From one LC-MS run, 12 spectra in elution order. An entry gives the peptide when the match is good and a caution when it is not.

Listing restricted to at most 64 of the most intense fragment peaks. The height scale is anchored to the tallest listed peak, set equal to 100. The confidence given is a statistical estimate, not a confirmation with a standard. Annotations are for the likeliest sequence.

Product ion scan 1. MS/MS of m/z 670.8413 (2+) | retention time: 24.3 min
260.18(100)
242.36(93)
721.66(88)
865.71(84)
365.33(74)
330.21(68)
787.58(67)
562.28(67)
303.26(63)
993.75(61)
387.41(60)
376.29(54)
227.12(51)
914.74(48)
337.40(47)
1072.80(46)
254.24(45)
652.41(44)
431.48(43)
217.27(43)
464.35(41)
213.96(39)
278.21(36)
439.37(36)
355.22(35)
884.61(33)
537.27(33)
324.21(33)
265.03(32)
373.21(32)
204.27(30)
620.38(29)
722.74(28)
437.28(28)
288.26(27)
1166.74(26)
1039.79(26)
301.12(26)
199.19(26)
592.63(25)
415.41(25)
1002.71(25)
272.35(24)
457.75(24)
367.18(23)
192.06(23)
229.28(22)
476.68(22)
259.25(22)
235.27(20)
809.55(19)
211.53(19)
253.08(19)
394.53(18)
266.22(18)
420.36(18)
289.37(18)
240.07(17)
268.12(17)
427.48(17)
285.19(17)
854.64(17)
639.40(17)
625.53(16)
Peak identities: 303.26 [y2 +QR], 537.27 [y4 +PH], 721.66 [y6 +PS], 865.71 [y8 +GS], 993.75 [y9 +Q], 235.27 [b2 +FS], 476.68 [b4 +LQ], 620.38 [b6 +GS], 1166.74 [b11], 217.27 [b2-H2O], 722.74 [y6 isotope]
Peptide: FSLQGSPSPHQR 98%

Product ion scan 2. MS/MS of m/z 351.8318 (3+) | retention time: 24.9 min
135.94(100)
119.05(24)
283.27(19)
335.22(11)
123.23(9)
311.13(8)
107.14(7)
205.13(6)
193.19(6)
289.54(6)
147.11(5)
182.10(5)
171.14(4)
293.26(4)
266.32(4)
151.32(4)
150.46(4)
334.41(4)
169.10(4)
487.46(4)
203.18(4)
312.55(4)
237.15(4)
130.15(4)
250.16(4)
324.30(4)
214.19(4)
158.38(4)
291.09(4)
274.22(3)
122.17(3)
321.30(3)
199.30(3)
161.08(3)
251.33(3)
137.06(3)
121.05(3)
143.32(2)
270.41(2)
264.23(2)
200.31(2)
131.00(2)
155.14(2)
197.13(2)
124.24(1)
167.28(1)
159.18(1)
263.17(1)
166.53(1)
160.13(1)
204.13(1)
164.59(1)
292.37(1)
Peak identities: none
Peptide: no confident match

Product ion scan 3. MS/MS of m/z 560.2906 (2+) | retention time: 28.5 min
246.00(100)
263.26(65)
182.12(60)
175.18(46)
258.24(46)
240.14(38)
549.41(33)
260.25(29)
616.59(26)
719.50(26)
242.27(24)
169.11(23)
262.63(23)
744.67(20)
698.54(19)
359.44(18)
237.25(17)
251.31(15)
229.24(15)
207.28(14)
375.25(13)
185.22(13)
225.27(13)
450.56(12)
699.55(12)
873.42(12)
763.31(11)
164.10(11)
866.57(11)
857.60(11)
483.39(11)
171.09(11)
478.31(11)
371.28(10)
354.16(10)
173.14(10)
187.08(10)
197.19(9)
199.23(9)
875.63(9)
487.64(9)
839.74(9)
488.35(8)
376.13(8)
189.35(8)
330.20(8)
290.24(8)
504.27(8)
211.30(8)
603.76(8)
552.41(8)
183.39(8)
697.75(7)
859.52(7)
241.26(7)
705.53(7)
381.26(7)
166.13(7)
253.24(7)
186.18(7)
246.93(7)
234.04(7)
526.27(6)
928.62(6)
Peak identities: 260.25 [y2 +LK], 359.44 [y3 +V], 487.64 [y4 +Q], 616.59 [y5 +E], 744.67 [y6 +Q], 857.60 [y7 +L], 263.26 [b2 +DM(+15.99)], 504.27 [b4 +LQ], 242.27 [y2-H2O]
Peptide: DM(+15.99)LQEQVLK 90%

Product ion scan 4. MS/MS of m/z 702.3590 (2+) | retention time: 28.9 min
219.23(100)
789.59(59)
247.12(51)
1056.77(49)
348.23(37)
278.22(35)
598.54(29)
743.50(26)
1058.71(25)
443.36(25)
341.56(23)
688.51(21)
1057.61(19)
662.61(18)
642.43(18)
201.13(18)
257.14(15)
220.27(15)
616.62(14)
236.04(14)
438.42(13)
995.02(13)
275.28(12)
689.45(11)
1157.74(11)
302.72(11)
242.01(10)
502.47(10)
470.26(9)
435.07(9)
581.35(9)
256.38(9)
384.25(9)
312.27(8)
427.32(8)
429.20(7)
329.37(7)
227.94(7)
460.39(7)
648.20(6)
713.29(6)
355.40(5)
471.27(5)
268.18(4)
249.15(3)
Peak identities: 312.27 [y2 +HR], 688.51 [y5 +QTM(+15.99)], 789.59 [y6 +T], 1056.77 [y9 +PGL], 1157.74 [y10 +T], 247.12 [b2 +FV], 348.23 [b3 +T], 502.47 [b5 +PG], 427.32 [b4-H2O], 219.23 [a2], 689.45 [y5 isotope], 1057.61 [y9 isotope]
Peptide: FVTPGLTQTM(+15.99)HR 95%

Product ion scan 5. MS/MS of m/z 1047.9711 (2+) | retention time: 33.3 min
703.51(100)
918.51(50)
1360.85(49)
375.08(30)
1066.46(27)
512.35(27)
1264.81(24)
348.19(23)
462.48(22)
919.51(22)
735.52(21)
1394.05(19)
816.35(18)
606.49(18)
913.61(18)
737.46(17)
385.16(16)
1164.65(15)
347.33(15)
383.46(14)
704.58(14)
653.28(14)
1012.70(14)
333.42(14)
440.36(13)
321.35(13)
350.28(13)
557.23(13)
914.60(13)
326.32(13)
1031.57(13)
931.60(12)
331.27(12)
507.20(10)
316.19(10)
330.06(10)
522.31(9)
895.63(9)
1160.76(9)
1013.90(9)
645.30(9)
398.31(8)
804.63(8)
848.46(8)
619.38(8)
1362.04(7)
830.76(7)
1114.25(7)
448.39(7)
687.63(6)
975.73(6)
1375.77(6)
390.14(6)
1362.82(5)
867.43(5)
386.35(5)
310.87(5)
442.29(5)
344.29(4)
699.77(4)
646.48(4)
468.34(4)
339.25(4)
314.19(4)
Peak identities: 347.33 [y3 +EAK], 462.48 [y4 +D], 606.49 [y6 +GS], 703.51 [y7 +P], 918.51 [y9 +SQ], 1164.65 [y11 +VF], 1360.85 [y13 +PV], 735.52 [b7], 931.60 [b9 +PV], 1264.81 [b12 +VFS], 385.16 [b4-H2O], 913.61 [b9-H2O], 1012.70 [b10-H2O], 1160.76 [b11-NH3], 1375.77 [b13-NH3], 522.31 [a5], 804.63 [a8], 386.35 [b4-H2O isotope], 704.58 [y7 isotope], 919.51 [y9 isotope], 1013.90 [b10-H2O isotope], 1362.04 [y13 isotope]
Peptide: EASDM(+15.99)GQPVVFSQPGSDEAK 90%

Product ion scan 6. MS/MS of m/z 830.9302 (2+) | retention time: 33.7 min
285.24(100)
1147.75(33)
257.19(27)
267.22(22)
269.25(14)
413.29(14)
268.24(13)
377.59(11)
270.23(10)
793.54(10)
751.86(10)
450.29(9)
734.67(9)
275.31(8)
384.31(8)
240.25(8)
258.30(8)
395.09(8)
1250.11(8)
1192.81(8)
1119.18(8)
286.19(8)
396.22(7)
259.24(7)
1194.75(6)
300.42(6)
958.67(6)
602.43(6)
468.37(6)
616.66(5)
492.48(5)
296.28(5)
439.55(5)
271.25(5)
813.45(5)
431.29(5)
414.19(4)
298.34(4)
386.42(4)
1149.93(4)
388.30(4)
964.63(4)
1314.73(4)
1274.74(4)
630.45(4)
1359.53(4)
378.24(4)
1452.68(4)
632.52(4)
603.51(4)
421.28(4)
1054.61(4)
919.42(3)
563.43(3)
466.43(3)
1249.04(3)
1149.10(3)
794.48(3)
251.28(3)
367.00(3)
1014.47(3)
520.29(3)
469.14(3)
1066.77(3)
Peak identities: 275.31 [y2 +QK], 793.54 [y7], 1147.75 [y11], 285.24 [b2 +FH], 413.29 [b3 +Q], 267.22 [b2-H2O], 1054.61 [b10-H2O], 257.19 [a2 or y2-H2O], 414.19 [b3 isotope], 794.48 [y7 isotope]
Peptide: FHQTPSAVGFNSIQK 90%

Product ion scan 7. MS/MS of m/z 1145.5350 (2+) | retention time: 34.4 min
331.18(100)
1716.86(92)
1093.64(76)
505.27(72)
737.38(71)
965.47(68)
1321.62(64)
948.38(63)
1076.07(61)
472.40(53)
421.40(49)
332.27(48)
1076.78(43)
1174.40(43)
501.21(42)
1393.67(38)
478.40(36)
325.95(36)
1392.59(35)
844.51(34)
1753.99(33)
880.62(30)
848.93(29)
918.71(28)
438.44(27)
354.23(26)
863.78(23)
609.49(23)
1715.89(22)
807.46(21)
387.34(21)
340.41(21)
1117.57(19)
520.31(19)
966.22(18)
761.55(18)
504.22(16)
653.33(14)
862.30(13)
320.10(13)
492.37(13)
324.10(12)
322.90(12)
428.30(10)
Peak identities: 965.47 [y9], 1093.64 [y10 +Q], 1321.62 [y12 +EV], 1392.59 [y13 +A], 1715.89 [y16 +SVH], 331.18 [b3 +TTQ], 478.40 [b4 +F], 761.55 [b7 +PSV], 948.38 [y9-NH3], 1393.67 [y13 isotope]
Peptide: TTQFPSVHAEVQSEETSEGAR 90%

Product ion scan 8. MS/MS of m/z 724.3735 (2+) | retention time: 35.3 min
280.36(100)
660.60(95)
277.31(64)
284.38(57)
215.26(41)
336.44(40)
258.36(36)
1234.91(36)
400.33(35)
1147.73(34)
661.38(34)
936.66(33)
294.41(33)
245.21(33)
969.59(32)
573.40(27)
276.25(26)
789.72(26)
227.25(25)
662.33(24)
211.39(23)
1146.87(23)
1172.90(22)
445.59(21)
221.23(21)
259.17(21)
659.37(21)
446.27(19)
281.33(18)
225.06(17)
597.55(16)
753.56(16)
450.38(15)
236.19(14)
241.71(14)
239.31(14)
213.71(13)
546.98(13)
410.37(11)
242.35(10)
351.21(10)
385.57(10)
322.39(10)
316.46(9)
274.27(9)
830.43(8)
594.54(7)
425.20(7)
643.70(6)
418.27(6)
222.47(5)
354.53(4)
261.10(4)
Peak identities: 276.25 [y2 +EK], 660.60 [y6], 789.72 [y7 +E], 936.66 [y8 +M(+15.99)], 1146.87 [y10 +PL], 215.26 [b2 +IT], 1172.90 [b11], 643.70 [y6-NH3], 284.38 [b3-H2O], 274.27 [a3]
Peptide: ITSPLM(+15.99)EPSSIEK 50%

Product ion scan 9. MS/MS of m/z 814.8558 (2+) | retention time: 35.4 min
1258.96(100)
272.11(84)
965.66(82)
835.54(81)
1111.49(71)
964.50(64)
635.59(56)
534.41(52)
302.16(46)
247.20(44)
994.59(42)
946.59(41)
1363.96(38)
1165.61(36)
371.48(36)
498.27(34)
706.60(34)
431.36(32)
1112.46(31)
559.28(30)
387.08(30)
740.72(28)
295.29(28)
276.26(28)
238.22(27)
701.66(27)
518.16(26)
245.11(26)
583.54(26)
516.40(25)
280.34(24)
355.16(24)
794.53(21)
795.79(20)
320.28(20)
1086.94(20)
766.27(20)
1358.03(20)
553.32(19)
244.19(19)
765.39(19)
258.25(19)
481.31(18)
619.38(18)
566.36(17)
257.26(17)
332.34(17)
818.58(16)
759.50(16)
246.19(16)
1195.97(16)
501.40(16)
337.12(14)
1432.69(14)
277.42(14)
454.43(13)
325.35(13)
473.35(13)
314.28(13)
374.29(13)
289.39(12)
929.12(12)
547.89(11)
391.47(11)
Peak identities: 276.26 [y2 +EK], 534.41 [y4 +EE], 635.59 [y5 +T], 706.60 [y6 +A], 835.54 [y7 +E], 964.50 [y8 +E], 1111.49 [y9 +F], 1258.96 [y10 +M(+15.99)], 272.11 [b3 +GDV], 371.48 [b4 +V], 518.16 [b5 +M(+15.99)], 794.53 [b7 +FE], 994.59 [b9 +EA], 258.25 [y2-H2O], 516.40 [y4-H2O], 818.58 [y7-NH3], 244.19 [a3], 1112.46 [y9 isotope]
Peptide: GDVVM(+15.99)FEEATEEEK 99%

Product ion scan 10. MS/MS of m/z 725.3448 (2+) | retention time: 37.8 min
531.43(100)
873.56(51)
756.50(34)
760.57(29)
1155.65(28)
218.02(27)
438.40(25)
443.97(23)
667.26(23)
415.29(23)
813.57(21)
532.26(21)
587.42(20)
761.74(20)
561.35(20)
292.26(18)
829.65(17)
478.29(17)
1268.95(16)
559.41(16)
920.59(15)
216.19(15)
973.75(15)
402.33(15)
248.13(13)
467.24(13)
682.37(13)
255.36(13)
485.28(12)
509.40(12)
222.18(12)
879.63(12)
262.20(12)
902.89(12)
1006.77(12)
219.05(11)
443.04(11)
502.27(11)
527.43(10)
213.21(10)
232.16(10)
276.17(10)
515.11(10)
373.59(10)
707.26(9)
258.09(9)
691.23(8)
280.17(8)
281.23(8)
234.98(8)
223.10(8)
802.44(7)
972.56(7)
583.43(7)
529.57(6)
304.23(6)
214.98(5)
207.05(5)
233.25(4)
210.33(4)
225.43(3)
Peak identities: 232.16 [y2 +GR], 531.43 [y5 +SPD], 760.57 [y7 +TQ], 873.56 [y8 +L], 972.56 [y9 +V], 234.98 [b2 +SM(+15.99)], 292.26 [b3 +G], 478.29 [b4 +W], 1006.77 [b9], 559.41 [b5-H2O], 207.05 [a2], 532.26 [y5 isotope]
Peptide: SM(+15.99)GWVLTQSPDGR 98%

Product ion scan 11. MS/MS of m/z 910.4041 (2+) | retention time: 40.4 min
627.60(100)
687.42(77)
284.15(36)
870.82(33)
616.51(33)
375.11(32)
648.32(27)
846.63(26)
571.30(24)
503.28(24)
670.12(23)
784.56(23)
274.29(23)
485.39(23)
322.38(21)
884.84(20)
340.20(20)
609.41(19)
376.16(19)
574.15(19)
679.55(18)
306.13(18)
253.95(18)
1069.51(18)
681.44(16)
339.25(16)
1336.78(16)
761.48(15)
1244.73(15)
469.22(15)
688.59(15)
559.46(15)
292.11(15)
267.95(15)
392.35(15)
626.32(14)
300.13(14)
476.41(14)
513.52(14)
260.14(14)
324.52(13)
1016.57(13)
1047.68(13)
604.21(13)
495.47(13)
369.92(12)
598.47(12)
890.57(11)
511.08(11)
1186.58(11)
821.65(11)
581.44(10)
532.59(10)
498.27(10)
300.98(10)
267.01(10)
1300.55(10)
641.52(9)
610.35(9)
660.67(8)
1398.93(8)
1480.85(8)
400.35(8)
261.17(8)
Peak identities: 485.39 [y4], 648.32 [y5 +Y], 1480.85 [y12], 340.20 [b3 +HSD], 503.28 [b4 +Y], 616.51 [b5 +L], 687.42 [b6 +A], 784.56 [b7 +P], 1186.58 [y10-H2O], 1016.57 [a9], 688.59 [b6 isotope]
Peptide: HSDYLAPM(+15.99)IQYHVDD 98%

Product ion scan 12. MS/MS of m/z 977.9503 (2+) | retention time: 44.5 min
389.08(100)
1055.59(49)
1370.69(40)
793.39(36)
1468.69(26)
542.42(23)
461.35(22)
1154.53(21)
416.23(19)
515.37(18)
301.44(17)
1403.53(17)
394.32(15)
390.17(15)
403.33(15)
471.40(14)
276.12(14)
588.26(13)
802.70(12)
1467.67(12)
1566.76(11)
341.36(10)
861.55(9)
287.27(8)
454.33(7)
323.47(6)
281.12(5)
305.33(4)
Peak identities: 793.39 [y6], 1055.59 [y8 +M(+15.99)D], 1154.53 [y9 +V], 1370.69 [y11 +SE], 1467.67 [y12 +P], 1566.76 [y13 +V], 389.08 [b3 +IFQ], 287.27 [y2-NH3], 471.40 [b4-NH3], 390.17 [b3 isotope]
Peptide: IFQVPSEVM(+15.99)DDVM(+15.99)QER 90%

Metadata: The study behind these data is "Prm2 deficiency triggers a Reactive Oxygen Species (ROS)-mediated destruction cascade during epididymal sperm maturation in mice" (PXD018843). Sample organism: Mus musculus. The digesting enzyme was trypsin. Acquired on LTQ Orbitrap Elite with CID. Fragment masses are of low resolution, good to about 0.5 m/z.